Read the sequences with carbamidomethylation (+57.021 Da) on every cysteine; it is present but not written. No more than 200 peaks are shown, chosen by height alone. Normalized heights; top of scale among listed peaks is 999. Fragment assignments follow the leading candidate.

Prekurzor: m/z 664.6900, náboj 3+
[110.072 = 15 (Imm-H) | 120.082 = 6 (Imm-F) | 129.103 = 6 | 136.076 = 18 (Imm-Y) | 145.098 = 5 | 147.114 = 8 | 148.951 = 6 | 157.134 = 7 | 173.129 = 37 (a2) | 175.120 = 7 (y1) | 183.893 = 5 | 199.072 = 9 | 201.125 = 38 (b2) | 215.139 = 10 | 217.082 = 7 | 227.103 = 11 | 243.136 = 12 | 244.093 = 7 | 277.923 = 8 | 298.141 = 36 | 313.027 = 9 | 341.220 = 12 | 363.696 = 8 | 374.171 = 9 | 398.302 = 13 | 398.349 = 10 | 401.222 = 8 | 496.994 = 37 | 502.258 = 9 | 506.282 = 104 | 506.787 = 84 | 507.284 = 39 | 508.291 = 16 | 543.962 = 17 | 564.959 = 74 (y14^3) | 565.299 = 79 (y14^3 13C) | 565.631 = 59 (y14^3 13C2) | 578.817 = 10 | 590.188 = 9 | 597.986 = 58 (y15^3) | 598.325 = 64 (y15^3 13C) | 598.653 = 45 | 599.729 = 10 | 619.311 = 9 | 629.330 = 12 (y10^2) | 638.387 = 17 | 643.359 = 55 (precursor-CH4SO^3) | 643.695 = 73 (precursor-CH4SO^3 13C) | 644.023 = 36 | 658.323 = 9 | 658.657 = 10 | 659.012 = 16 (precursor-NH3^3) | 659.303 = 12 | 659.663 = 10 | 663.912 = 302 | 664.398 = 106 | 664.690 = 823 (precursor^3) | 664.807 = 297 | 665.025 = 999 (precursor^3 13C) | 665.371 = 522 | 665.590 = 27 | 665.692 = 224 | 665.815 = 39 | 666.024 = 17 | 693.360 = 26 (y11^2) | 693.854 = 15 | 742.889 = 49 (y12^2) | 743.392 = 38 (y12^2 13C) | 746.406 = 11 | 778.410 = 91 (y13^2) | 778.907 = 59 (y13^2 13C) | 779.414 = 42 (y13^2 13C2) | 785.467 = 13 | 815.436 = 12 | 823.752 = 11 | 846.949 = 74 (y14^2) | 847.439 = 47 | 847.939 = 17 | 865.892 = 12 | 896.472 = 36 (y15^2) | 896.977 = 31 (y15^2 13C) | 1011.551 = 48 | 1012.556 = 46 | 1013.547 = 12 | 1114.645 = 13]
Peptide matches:
1. SIVHAVQAGIFVERM[Oxidation]YR, 0.90
Modifications: oxidation on M15
Elemental formula: C89H142N26O24S
Precursor error: +3.5 ppm
Cleavages seen: 7 of 16
Observed mass: 1991.048 Da

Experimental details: The analysed material came from Homo sapiens. Digestion: trypsin. Which fragmentation method? HCD.